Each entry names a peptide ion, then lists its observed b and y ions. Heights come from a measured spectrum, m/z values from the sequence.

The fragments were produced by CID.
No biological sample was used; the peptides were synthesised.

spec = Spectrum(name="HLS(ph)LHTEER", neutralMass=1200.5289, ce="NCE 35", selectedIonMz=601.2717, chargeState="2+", peaks={175.119: (90, "y1"), 251.150: (999, "b2"), 304.162: (709, "y2"), 418.149: (50, "b3"), 433.204: (370, "y3"), 476.200: (30, "y7²⁺"), 514.216: (30, "b8²⁺"), 531.233: (120, "b4"), 532.742: (70, "y8²⁺"), 534.252: (659, "y4"), 668.292: (170, "b5"), 671.311: (519, "y5"), 784.395: (509, "y6"), 898.382: (310, "b7"), 951.393: (609, "y7"), 1027.424: (70, "b8"), 1064.477: (30, "y8")})

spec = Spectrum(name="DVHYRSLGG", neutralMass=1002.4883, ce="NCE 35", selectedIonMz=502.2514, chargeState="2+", peaks={352.162: (120, "b3"), 379.683: (50, "b6²⁺"), 395.204: (999, "y7²⁺"), 436.225: (230, "b7²⁺"), 444.738: (290, "y8²⁺"), 464.735: (110, "b8²⁺"), 489.278: (80, "y5"), 652.341: (300, "y6"), 671.326: (20, "b5"), 758.358: (20, "b6"), 789.400: (70, "y7"), 871.442: (20, "b7")})

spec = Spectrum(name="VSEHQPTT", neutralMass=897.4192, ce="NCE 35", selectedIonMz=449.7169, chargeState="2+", peaks={187.108: (59, "b2"), 221.113: (88, "y2"), 316.150: (15, "b3"), 318.166: (176, "y3"), 356.667: (88, "y6²⁺"), 390.188: (999, "b7²⁺"), 400.183: (29, "y7²⁺"), 581.268: (294, "b5"), 678.321: (29, "b6"), 712.326: (132, "y6"), 779.368: (397, "b7"), 799.358: (88, "y7")})

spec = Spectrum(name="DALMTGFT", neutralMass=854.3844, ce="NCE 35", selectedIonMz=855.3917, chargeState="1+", peaks={300.155: (20, "b3"), 425.203: (90, "y4"), 431.196: (20, "b4"), 532.244: (110, "b5"), 556.244: (100, "y5"), 589.265: (120, "b6"), 669.328: (50, "y6"), 736.333: (999, "b7")})